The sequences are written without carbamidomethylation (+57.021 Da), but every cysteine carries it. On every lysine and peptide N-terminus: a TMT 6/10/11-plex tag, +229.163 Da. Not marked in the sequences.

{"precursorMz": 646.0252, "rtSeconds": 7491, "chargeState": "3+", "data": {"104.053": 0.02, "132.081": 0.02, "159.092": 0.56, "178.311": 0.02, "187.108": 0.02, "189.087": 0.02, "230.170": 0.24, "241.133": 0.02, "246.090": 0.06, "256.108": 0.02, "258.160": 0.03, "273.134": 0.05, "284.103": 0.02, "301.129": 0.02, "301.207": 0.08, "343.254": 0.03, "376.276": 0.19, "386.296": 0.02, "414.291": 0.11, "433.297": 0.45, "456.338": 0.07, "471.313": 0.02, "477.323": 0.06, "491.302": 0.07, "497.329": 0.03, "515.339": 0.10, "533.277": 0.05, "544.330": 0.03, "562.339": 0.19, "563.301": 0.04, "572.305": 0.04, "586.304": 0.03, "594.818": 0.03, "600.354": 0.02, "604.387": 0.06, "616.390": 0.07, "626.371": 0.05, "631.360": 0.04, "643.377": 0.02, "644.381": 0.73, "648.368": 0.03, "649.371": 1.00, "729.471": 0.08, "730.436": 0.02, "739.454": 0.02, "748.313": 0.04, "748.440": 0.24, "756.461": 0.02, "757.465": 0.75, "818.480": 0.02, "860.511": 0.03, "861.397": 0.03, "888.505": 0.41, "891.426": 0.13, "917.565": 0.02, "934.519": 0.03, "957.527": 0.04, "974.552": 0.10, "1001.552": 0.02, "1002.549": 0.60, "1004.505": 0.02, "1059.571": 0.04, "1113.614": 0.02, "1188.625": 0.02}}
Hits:
1) ALTELMNWVSEGK 99%
Elemental formula: C81[13C]8H144N18[15N]2O25S; Calculated mass: 1935.0541 Da; Mass error: -0.2 ppm; Protein: Prostaglandin reductase 1 (Ptgr1, Q91YR9); Position in protein: 283-295; Organism: Mus musculus
Peak assignments:
* 649.371 = y4
* 757.465 = b5
* 644.381 = b4
* 1002.549 = b7
* 159.092 = Imm-W
* 433.297 = y2
* 888.505 = b6
* 748.440 = y5
* 230.170 = whole tag
* 376.276 = y1
* 562.339 = y3
* 414.291 = b2
* 515.339 = b3
* 974.552 = a7
* 729.471 = a5
* 301.207 = b1
* 616.390 = a4
* 246.090 = internal-MN
* 273.134 = internal-NW-CO
* 626.371 = b4-H2O
* 631.360 = y4-H2O
* 860.511 = a6
* 544.330 = y3-H2O
* 934.519 = y6
* 497.329 = b3-H2O
* 301.129 = internal-NW
* 739.454 = b5-H2O
* 187.108 = internal-VS
* 386.296 = a2
* 1188.625 = b8
* 104.053 = Imm-M
* 730.436 = y5-H2O

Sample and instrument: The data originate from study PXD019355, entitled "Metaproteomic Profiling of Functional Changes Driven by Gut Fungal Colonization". The sample analysed here came from Mus musculus. Sample conditions: material: jejunal tissue. The sample was digested using trypsin. Spectra from Orbitrap Fusion Lumos, fragmentation method HCD.